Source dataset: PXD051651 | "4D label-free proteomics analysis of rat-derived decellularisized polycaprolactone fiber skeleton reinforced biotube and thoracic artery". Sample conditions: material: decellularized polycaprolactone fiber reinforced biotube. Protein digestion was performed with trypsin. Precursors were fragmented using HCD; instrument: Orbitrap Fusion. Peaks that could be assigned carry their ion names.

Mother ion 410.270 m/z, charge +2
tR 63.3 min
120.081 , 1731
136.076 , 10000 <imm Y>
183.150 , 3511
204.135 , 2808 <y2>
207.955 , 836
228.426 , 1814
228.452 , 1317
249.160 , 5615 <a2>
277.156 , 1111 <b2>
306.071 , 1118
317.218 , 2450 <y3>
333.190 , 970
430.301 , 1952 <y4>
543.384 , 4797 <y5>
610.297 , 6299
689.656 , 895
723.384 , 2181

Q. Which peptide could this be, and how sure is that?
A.
- YILLLGK (95%)

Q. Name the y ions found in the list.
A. y2, y3, y4 and y5.

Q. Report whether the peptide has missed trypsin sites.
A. Missed sites: 0.

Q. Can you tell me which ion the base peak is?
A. The ion at m/z 136.076 is imm Y, corresponding to the immonium ion of tyrosine.

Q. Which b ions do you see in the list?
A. b2.